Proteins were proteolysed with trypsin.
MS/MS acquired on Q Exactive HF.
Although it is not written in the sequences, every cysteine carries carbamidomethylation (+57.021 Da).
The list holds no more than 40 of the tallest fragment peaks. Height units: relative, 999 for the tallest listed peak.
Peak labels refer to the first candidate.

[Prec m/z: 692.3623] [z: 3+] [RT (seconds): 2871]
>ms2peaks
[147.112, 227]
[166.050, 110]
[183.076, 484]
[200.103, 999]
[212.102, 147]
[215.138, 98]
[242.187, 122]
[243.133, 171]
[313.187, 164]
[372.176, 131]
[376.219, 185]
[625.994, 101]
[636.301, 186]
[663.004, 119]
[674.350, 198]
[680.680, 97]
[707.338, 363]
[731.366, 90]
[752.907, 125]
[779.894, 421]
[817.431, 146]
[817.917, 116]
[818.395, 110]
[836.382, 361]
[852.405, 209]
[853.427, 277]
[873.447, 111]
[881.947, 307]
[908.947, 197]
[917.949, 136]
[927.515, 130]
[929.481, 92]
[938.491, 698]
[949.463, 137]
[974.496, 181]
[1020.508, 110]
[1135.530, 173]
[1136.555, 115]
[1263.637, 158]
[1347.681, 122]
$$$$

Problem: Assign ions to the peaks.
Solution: y1 at 147.112, b2-NH3 at 183.076, b2 at 200.103, LE-CO internal at 215.138, LK internal at 242.187, LE internal at 243.133, b3 at 313.187, LEE internal at 372.176, y3 at 376.219, y16+++ at 625.994, y5 at 636.301, y6 at 707.338, y13++ at 752.907, y14++ at 817.431, y7 at 836.382, y15++ at 881.947, y16-H2O++ at 929.481, y16++ at 938.491, y8 at 949.463, y9 at 1020.508, y10 at 1135.530, y11 at 1263.637

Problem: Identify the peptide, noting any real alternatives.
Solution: {"AQLEELKKDALEAMETQK": "99%"}